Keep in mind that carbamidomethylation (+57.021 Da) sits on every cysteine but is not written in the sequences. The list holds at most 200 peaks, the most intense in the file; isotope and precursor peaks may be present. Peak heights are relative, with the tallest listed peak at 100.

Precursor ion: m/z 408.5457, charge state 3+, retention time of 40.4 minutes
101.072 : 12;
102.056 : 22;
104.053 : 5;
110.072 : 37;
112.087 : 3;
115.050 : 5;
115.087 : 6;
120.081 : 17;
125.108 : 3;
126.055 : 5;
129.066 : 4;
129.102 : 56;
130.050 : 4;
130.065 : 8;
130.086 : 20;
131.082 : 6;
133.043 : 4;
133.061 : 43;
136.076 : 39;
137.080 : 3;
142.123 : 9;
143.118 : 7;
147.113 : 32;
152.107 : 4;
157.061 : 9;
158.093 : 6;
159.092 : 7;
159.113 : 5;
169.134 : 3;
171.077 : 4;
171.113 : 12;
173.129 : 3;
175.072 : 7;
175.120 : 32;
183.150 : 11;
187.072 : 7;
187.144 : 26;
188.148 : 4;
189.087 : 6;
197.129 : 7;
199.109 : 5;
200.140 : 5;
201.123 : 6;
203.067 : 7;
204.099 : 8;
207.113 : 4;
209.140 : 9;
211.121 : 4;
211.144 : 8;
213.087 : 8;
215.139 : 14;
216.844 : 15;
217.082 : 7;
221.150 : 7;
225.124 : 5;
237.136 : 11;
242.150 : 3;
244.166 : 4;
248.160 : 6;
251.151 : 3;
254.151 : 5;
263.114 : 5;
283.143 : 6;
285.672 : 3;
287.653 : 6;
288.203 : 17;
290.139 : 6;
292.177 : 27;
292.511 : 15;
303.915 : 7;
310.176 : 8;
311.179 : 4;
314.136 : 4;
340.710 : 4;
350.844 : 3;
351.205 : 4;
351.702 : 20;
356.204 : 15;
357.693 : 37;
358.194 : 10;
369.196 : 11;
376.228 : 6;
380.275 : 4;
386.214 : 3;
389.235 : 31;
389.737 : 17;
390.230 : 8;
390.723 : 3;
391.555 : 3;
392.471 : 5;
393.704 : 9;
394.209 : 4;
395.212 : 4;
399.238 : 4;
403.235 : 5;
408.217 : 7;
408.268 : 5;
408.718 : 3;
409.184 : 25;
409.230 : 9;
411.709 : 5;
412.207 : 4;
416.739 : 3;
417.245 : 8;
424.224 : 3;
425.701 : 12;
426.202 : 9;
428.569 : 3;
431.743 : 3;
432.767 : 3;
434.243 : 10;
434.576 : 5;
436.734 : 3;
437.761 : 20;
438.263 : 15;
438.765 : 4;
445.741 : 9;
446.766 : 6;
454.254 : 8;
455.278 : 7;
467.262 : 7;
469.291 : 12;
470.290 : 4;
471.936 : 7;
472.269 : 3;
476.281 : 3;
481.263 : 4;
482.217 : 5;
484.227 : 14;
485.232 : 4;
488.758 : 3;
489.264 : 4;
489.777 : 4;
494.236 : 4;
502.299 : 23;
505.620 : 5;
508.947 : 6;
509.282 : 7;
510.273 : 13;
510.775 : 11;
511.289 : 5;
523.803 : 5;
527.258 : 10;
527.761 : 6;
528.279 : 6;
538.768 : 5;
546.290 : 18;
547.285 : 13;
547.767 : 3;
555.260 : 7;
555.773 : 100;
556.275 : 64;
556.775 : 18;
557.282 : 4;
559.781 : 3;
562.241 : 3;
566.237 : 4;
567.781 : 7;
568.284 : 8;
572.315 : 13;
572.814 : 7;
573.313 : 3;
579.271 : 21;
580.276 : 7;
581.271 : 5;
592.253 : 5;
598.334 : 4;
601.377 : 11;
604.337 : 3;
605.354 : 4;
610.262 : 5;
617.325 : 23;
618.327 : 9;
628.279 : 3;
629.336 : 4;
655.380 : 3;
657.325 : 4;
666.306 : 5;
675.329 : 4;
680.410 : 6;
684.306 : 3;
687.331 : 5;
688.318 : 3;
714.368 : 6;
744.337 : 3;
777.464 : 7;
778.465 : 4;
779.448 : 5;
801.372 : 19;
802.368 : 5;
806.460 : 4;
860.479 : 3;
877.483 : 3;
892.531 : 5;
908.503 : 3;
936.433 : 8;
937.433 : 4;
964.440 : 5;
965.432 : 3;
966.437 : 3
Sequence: LGNRVEMNYK [very likely, 95%]
Modified residues: none
Chemical formula: C52H86N16O16S
Calculated mass: 1222.6128 Da
Matched intensity: 24%
Backbone bonds with an ion: 7 of 9
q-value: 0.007
From protein: Phosphorylated adapter RNA export protein (Phax, Q9JJT9)
Neutral mass: 1222.615 Da
Residues the ladder does not order: N3-V5
Peak labels:
| m/z | ion |
|---|---|
| 147.113 | y1 |
| 310.176 | y2 |
| 424.224 | y3 |
| 555.260 | y4 |
| 684.306 | y5 |
| 527.258 | y8^2 |
| 555.773 | y9^2 |
| 171.113 | b2 |
| 129.102 | y1-H2O |
| 130.086 | y1-NH3 |
| 204.099 | y3-NH3^2 |
| 143.118 | a2 |
| 102.056 | imm. E |
| 104.053 | imm. M |
| 112.087 | imm. R-NH3 |
| 136.076 | imm. Y |
| 137.080 | imm. Y M+1 |
| 311.179 | y2 M+1 |
| 527.761 | y8^2 M+1 |
| 556.275 | y9^2 M+1 |
| 556.775 | y9^2 M+2 |
| 557.282 | y9^2 M+3 |

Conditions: Source species: Mus musculus. Sample conditions: genotype: wild type; health: healthy. The digesting enzyme was trypsin. MS2 spectra: HCD, acquired on Q Exactive HF-X.